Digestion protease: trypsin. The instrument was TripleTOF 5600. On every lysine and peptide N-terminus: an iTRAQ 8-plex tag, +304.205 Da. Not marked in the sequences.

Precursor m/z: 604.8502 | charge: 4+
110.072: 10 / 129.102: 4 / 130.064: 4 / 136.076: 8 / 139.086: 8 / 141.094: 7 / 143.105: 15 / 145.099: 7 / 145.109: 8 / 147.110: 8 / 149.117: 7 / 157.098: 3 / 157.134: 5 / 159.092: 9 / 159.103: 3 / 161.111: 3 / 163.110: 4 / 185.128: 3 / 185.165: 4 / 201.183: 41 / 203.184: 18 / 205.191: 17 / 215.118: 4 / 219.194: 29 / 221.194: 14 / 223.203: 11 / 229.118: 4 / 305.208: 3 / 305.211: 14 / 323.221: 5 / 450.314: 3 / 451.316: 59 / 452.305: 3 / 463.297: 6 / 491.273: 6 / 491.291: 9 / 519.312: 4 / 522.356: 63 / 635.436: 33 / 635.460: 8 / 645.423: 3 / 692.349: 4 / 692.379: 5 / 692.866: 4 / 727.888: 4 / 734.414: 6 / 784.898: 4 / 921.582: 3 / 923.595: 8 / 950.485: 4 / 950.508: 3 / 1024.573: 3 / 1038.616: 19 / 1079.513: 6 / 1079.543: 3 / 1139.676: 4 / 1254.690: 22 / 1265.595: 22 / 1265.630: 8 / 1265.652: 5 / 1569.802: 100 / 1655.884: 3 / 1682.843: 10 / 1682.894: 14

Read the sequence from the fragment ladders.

A neutral mass of 2415.372 Da follows from the precursor at m/z 604.8502 with charge 4+.

y series | from C-terminus | start H2O + H+ (19.018):
y1 451.316: +432.298 = K(+304.21)
y2 522.356: +71.040 = A
y3 635.436: +113.080 = L/I
Step from the last y ion to MH+: 1780.94 = unidentified residues

The b ions, taken from the N-terminus, build up from a proton (1.007):
b1 491.291: +490.284 = W with the terminal +304.21
b2 923.595: +432.304 = K(+304.21)
b3 1038.616: +115.021 = D
b4 1139.676: +101.060 = T
b5 1254.690: +115.014 = D
b? 1569.802: +315.112 = maybe E + W; order not shown
b? 1682.894: +113.092 = L/I

Joining the ladders at b 1682.894 and y 635.436: 99.06 = V

Reading, N- to C-terminus: WKDTD[315.112 Da]LVLAK (unresolved stretches are given as masses). Each L may be isoleucine.

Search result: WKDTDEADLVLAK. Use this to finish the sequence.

Gap 315.112 -> EAD (315.107)
Peptide mass: 2415.378 Da (calculated).

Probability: 99%
Fragment annotation:
1569.802 b8
522.356 y2
451.316 y1
635.436 y3
1254.690 b5
1038.616 b3
305.211 whole tag
1682.894 b9
491.291 b1
159.092 Imm-W
923.595 b2
463.297 a1
157.134 int. LA-CO
692.379 b6++
727.888 b7++
229.118 int. DL
1139.676 b4
185.128 int. LA